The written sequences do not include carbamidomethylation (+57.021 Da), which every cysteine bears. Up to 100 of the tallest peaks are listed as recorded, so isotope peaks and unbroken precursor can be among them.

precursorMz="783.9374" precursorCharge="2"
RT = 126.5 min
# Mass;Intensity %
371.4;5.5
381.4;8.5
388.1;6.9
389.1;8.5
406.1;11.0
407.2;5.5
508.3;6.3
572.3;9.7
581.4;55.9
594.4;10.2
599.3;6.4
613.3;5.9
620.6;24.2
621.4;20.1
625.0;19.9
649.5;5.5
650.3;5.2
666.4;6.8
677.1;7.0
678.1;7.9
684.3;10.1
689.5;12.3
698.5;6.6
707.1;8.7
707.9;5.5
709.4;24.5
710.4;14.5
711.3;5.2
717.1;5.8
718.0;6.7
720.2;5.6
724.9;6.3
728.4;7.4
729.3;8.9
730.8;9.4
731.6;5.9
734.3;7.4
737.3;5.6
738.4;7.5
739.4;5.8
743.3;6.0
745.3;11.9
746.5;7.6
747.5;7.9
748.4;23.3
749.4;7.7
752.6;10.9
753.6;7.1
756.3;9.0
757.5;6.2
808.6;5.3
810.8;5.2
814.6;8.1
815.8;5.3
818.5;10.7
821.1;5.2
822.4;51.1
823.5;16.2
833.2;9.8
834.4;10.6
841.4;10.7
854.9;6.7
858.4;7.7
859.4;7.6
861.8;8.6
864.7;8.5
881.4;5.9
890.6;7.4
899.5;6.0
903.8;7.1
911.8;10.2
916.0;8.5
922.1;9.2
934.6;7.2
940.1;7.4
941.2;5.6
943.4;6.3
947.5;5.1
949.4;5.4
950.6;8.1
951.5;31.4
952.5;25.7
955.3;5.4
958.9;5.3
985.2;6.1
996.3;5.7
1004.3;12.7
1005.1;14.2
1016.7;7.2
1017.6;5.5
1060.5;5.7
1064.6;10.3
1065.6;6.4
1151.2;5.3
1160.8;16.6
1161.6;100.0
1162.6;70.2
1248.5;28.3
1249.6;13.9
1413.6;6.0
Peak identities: y10 (1161.6), y10+i (1162.6), y10^2 (581.4), y7 (822.4), y8 (951.5), y11 (1248.5), y6 (709.4), y11^2 (625.0), y7+i (823.5), y6+i (710.4), y11+i (1249.6), y12-H2O^2 (689.5), b7 (745.3), b4 (406.1), b8-NH3 (841.4), y9 (1064.6), y5 (594.4), b4-NH3 (389.1), b8 (858.4), b7-NH3 (728.4), b4-H2O (388.1), b6-NH3 (599.3), y9+i (1065.6), b9-H2O (955.3)
Leading candidate: GNFSPLELDNVLLK(+8.01)
Est. probability: 0.99
Modifications: a heavy SILAC label on K14 | Chemical formula: C65[13C]6H115N15[15N]2O22 | Calculated monoisotopic mass: 1565.8545 Da | Precursor mass error: +3.7 ppm | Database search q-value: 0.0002 | From protein: Rho GTPase-activating protein 29 (ARHGAP29, Q52LW3) | Protein positions: 187-200 | Protein's organism: Homo sapiens | Observed mass: 1565.860 Da | Order not fixed by the main ion series: G1-F3, N10-K14

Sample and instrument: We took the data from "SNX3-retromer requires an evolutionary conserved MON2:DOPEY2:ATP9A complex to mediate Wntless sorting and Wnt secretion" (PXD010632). The sample was prepared from Homo sapiens. Experimental condition: strain: RPE-1; material: cell lysate; extract: GFP nanotrap immunoprecipitation; silac channels: GFP (light), GFP-SNX3 (medium), GFP-SNX12 (heavy). Digestion: trypsin. MS instrument: LTQ Orbitrap Velos | fragmentation: CID. Expect fragment mass errors of up to 0.5 m/z.